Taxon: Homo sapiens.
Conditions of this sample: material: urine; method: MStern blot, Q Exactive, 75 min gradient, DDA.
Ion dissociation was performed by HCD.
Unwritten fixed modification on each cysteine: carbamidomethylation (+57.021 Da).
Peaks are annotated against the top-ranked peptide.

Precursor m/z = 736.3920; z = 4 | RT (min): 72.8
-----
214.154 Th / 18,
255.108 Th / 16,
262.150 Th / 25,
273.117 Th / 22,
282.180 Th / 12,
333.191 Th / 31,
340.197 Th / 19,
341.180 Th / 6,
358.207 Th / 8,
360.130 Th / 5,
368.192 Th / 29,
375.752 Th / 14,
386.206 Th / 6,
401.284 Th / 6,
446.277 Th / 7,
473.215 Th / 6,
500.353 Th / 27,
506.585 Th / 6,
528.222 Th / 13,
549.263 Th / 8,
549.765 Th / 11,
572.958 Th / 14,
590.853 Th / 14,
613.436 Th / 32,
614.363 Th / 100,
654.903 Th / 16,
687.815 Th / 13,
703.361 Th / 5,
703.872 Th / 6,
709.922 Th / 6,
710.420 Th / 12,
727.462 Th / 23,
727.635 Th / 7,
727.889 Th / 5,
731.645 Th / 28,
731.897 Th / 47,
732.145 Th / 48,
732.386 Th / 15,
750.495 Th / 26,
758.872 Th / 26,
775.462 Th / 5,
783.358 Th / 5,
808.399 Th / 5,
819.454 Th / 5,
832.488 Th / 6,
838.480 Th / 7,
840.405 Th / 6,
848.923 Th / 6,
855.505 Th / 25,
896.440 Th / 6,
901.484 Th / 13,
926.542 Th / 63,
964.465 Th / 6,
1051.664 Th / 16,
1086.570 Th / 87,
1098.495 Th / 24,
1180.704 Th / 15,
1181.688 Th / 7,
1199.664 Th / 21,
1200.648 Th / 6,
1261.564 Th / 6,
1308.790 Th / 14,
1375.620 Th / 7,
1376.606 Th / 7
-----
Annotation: [(732.145, "p-NH3^4"), (731.897, "p-H2O^4"), (613.436, "y5"), (500.353, "y4"), (750.495, "y6"), (1098.495, "b10-H2O"), (1051.664, "y9"), (654.903, "y11^2"), (1180.704, "y10"), (1308.790, "y11"), (590.853, "y10^2"), (375.752, "y6^2"), (710.420, "y12-NH3^2"), (1375.620, "b12-H2O"), (1376.606, "b12-NH3"), (709.922, "y12-H2O^2"), (401.284, "y3"), (1261.564, "b11-H2O"), (896.440, "b8-H2O"), (832.488, "y14^2"), (783.358, "b7-H2O"), (775.462, "y13^2"), (819.454, "y21^3")]
Rank 1: Q[Deamidated]LEDGRTLSDYNIQKESTLHLVLRL - 75%; else QLEDGRTLSDYN[Deamidated]IQKESTLHLVLRL - 10%
Positional isomers that this scan does not fully resolve.